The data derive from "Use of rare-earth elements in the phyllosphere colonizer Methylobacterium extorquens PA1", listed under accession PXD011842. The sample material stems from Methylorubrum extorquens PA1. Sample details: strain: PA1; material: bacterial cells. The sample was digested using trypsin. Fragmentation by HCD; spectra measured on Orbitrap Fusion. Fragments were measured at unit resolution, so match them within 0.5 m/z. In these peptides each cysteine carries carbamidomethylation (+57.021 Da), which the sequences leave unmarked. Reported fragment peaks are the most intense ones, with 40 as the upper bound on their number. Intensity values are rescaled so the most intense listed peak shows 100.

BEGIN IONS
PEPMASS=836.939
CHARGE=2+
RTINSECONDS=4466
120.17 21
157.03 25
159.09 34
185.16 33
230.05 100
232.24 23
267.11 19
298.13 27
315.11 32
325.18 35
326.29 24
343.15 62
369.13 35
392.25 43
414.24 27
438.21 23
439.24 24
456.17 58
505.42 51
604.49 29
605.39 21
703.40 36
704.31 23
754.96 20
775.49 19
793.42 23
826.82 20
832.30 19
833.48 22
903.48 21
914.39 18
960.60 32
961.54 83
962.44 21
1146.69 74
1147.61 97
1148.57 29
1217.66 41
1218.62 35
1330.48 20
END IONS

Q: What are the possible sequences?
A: SAALLAGEGAEVVLCGR [99%]

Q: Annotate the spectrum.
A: 157.03 y1-18; 159.09 b2; 230.05 b3; 232.24 y2; 325.18 b4-18; 343.15 b4; 392.25 y3; 438.21 b5-18; 456.17 b5; 505.42 y4; 604.49 y5; 703.40 y6; 793.42 y16^2; 832.30 y7; 903.48 y8; 960.60 y9; 1146.69 y11; 1217.66 y12; 1218.62 y12+i; 1330.48 y13